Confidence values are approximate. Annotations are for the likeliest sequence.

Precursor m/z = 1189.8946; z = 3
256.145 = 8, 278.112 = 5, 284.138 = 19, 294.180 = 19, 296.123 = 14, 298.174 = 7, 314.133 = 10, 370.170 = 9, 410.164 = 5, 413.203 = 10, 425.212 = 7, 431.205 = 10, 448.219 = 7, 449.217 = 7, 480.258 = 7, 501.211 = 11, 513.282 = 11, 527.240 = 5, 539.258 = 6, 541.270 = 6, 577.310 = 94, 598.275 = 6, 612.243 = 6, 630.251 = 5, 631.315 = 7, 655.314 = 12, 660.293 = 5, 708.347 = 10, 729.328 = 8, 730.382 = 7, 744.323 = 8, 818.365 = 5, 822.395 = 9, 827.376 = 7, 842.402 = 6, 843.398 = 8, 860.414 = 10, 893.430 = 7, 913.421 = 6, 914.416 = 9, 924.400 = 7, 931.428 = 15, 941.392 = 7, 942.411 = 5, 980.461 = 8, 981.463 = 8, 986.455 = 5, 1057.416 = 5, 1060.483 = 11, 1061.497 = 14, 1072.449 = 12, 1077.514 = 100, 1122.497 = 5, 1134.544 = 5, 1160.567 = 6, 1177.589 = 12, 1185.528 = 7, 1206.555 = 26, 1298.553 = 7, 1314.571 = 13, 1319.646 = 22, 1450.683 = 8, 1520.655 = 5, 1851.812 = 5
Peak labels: none made
Best match: not identified
Precursor neutral mass: 3566.662 Da

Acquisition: The biological material was derived from Canis lupus familiaris. Sample conditions: strain: MDCK; material: cells; genotype: FLAG-tagged ASK1 stable expression with tetracycline-inducible Scrib shRNA; extract: biotin switch, anti-FLAG immunoprecipitation of ASK1, trypsin digest. The peptides come from proteins digested with trypsin. Source instrument: Q Exactive.